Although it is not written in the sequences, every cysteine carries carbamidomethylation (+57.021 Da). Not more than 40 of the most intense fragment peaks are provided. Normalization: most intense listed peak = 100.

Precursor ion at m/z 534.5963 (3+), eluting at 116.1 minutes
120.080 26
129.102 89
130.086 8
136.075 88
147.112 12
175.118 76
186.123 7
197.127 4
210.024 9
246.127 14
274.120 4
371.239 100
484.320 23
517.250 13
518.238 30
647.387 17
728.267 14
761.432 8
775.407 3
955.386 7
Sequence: ACHETELNYLPVR
Estimated probability: 99%
Mods: only the fixed ones
Calculated mass: 1600.7668 Da
Protein's organism: Pseudomonas putida
Neutral mass: 1600.767 Da
Identified fragments: 175.118 is y1, 371.239 is y3, 186.123 is y3 2+, 484.320 is y4, 647.387 is y5, 761.432 is y6, 728.267 is b6, 955.386 is b8, 197.127 is int. PV, 136.075 is Imm-Y

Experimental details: Sample source (organism): Pseudomonas putida KT2440. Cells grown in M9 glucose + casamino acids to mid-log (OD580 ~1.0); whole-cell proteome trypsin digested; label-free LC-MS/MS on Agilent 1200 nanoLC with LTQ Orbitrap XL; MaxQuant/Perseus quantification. Conditions of this sample: strain: PaW85 (KT2440 isogenic); material: whole cells; genotype: rluA deletion; medium: M9 glucose + casamino acids; time: mid-log phase. The proteins were cleaved with trypsin. Data were collected on LTQ Orbitrap XL.